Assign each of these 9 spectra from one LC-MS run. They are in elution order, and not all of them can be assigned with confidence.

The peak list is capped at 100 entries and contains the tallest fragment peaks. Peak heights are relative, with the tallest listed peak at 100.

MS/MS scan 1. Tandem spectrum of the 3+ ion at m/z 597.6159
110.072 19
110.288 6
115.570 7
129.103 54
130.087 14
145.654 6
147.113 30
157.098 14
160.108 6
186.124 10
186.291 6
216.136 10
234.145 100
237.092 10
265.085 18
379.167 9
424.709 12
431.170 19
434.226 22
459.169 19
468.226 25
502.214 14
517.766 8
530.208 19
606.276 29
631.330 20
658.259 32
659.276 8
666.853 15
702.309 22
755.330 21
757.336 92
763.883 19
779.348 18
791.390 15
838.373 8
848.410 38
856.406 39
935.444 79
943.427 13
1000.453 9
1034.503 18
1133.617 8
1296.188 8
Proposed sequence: no confident match

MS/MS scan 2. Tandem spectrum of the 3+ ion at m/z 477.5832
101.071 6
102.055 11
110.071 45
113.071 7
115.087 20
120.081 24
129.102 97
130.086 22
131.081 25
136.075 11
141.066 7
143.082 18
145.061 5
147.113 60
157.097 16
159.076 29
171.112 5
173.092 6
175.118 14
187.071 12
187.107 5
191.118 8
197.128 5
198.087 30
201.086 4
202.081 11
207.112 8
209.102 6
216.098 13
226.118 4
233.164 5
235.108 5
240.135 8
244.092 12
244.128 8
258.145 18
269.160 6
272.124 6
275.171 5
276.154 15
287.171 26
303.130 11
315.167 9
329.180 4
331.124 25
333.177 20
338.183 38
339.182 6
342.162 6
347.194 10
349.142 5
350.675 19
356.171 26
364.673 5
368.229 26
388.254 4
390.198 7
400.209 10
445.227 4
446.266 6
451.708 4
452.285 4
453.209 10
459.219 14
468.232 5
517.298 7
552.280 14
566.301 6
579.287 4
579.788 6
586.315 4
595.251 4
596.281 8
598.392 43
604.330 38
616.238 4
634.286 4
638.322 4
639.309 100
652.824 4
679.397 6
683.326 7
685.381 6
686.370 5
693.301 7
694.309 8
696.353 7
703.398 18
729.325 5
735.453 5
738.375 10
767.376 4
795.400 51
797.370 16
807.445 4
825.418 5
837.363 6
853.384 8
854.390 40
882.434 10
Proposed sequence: not identified
Part of the spectrum fits: ASGVSVDYR, charge 2, m/z 477.23; its peaks: b2 159.076, y1 175.118, b3 216.098, b4 315.167, y2 338.183, y3 453.209, y4 552.280, y5 639.309, y6 738.375, y7 795.400, y8 882.434

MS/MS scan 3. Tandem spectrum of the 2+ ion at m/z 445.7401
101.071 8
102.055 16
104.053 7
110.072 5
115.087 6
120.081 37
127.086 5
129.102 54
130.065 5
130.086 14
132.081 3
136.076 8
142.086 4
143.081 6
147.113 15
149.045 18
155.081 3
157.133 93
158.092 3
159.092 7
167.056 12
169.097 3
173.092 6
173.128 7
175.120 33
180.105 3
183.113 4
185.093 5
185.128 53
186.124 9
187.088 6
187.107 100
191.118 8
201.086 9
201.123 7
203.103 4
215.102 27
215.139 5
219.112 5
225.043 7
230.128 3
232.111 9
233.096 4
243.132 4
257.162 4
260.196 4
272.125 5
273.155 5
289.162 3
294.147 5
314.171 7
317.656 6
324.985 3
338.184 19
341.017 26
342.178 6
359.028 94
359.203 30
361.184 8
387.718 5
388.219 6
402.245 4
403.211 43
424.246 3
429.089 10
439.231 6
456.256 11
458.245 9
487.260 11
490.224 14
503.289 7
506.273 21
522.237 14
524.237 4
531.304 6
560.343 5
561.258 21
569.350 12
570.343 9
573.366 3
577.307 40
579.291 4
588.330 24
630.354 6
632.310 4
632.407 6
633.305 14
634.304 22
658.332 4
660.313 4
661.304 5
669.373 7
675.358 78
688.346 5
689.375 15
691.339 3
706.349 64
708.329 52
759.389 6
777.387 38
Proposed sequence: LAEAFPSR - fairly confident
Modified residues: none | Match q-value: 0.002
Fragment ions:
175.120 → y1
359.203 → y3
506.273 → y4
577.307 → y5
289.162 → y5++
706.349 → y6
777.387 → y7
185.128 → b2
314.171 → b3
158.092 → y1-NH3
342.178 → y3-NH3
688.346 → y6-H2O
157.133 → a2
272.125 → AEA internal
102.055 → E immonium
120.081 → F immonium
Likely interfering peptide: AIFAEADR, charge 2, m/z 446.73; its peaks: y3 361.184, y4 490.224, y5 561.258, y6 708.329

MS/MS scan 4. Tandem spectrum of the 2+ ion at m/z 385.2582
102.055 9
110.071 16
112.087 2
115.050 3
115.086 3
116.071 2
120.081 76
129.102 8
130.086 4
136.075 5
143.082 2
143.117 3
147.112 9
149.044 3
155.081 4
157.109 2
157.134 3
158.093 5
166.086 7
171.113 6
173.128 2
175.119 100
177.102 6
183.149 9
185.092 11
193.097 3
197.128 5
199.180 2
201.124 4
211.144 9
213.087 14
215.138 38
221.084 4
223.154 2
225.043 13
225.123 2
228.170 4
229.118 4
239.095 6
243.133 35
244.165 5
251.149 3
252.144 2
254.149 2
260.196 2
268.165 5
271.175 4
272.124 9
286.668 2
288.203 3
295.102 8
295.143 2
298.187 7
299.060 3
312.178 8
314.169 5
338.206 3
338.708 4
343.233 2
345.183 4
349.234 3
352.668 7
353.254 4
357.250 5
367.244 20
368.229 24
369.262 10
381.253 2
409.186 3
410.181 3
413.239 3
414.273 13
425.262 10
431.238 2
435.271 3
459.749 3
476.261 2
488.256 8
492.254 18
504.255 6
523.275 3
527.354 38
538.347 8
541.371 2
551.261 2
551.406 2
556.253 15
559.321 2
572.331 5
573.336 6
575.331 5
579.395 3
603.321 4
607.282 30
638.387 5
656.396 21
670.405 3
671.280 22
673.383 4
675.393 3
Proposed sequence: no reliable match

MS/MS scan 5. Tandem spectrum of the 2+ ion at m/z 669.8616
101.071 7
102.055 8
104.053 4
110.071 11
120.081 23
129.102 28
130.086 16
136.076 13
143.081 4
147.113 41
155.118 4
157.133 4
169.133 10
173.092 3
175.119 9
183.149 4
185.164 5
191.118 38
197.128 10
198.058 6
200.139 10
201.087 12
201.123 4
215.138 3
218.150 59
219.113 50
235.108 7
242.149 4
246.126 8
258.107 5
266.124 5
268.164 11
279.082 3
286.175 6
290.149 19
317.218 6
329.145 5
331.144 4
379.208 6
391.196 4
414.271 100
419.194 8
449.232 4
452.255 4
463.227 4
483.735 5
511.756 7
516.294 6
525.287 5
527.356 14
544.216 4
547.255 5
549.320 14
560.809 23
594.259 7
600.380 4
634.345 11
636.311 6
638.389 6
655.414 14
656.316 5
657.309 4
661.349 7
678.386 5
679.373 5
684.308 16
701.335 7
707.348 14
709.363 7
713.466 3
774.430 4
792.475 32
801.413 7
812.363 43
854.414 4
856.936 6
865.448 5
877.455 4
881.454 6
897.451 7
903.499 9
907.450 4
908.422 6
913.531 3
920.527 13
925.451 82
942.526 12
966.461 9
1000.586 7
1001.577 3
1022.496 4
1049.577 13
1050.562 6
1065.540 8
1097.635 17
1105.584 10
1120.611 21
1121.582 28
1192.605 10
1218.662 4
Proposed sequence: not identified

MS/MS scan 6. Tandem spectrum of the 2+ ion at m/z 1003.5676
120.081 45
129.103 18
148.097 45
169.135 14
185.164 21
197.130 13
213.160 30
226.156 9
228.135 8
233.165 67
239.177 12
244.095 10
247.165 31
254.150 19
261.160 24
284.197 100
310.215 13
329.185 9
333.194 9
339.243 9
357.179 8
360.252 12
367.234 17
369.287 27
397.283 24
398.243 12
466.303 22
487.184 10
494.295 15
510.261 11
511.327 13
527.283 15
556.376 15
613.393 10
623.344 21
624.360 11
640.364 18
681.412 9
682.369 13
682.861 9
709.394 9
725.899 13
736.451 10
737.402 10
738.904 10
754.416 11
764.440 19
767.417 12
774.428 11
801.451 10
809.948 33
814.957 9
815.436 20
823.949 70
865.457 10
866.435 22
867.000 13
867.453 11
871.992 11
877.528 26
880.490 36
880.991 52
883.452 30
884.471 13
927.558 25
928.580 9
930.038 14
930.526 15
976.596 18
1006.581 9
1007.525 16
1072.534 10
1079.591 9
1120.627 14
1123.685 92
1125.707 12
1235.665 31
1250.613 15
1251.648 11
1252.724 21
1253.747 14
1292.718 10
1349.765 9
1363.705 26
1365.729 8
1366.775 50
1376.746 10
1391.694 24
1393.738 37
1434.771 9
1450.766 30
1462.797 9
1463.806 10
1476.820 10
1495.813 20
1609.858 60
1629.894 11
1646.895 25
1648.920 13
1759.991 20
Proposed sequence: none found

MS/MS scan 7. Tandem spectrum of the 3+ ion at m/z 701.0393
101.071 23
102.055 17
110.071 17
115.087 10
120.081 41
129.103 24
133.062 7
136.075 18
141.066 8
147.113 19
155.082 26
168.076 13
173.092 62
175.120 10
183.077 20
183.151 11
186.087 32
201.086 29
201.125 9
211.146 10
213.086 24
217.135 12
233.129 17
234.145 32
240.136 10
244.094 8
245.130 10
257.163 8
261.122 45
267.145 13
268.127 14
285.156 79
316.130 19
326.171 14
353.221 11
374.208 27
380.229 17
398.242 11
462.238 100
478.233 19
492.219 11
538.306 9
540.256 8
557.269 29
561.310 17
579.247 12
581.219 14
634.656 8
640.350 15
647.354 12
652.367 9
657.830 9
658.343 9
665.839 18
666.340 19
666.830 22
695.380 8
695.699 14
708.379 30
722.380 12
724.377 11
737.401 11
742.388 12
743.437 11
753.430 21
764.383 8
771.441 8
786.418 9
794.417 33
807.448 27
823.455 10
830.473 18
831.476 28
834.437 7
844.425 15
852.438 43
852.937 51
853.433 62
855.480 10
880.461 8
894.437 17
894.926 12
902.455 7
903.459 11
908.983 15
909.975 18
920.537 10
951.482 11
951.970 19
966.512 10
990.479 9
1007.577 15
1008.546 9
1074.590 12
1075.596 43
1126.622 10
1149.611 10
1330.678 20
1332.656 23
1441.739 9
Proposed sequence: unknown

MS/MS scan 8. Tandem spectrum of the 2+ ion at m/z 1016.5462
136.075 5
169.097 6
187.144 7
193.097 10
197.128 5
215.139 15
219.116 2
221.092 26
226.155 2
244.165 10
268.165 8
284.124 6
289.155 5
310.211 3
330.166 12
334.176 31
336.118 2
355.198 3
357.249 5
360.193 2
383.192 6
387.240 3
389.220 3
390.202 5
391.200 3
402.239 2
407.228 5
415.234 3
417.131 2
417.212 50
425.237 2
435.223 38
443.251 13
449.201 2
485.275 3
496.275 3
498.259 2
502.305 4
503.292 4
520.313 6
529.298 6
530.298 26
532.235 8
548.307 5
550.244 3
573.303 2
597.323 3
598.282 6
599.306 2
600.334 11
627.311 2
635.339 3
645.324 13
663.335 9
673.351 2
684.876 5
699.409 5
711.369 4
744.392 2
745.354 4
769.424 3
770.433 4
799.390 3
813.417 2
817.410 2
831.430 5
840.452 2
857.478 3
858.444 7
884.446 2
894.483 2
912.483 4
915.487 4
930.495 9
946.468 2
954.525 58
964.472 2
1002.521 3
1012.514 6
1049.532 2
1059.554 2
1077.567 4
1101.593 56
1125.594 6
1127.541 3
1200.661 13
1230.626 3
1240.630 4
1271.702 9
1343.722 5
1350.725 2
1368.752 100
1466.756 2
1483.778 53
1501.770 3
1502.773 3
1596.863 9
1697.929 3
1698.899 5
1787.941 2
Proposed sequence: none found

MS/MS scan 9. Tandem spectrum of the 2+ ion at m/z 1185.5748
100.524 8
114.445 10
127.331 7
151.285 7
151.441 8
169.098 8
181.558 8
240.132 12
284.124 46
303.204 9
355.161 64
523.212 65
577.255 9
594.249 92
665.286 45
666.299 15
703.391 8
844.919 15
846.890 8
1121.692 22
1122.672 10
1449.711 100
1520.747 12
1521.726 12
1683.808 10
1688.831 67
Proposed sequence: NGIGAWSYPAFERAM[Oxidation]REGVSR - tentative
Fragment ions:
703.391 → y6
1449.711 → b13
1520.747 → b14

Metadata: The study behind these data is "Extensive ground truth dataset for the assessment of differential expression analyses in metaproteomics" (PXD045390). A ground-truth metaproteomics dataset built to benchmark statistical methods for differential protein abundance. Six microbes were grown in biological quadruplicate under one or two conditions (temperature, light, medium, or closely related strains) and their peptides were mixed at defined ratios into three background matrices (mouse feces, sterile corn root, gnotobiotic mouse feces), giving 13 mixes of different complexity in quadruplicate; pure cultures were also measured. Peptides were produced with trypsin as the protease. Spectra from Orbitrap Exploris 480, fragmentation method HCD.